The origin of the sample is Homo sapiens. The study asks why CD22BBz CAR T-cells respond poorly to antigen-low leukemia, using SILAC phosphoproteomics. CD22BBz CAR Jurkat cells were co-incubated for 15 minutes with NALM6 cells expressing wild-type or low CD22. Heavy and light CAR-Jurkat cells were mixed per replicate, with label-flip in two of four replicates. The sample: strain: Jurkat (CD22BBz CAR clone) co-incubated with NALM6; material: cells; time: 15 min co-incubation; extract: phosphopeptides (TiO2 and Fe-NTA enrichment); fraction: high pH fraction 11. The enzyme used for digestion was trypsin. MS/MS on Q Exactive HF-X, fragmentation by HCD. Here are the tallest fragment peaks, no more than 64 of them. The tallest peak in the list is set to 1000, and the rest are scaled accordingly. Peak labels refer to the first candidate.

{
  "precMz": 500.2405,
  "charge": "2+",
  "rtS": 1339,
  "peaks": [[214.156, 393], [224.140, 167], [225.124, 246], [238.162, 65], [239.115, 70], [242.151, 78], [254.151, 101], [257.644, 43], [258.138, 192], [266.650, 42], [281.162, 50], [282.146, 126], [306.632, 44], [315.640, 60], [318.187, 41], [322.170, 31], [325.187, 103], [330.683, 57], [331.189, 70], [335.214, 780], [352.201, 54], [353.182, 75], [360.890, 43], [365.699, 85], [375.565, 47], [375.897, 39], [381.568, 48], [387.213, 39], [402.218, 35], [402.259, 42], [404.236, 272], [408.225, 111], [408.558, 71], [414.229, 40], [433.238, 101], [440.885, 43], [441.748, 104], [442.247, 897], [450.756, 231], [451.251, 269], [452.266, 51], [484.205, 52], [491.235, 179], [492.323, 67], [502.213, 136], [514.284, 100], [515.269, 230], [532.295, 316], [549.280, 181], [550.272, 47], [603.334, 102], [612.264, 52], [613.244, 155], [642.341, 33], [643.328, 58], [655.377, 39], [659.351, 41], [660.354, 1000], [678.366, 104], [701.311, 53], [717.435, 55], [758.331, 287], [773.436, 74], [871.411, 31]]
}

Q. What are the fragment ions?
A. 238.162 = y2; 335.214 = y3; 502.213 = y4; 315.640 = y5++; 701.311 = y6; 758.331 = y7; 871.411 = y8; 242.151 = b2; 318.187 = y3-NH3; 404.236 = y4-H3PO4; 484.205 = y4-H2O; 532.295 = y5-H3PO4; 612.264 = y5-H2O; 613.244 = y5-NH3; 266.650 = y5-H3PO4++; 306.632 = y5-H2O++; 603.334 = y6-H3PO4; 660.354 = y7-H3PO4; 330.683 = y7-H3PO4++; 773.436 = y8-H3PO4; 224.140 = b2-H2O; 225.124 = b2-NH3; 281.162 = b3-H2O; 282.146 = b3-NH3; 352.201 = b4-H2O; 353.182 = b4-NH3; 214.156 = a2; 451.251 = precursor-H3PO4++; 491.235 = precursor-H2O++

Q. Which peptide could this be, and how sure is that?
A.
1. QLGAQS[+79.9663]PGR[+6.0201] 99%

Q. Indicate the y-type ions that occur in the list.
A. y2, y3, y4, y5, y6, y7 and y8.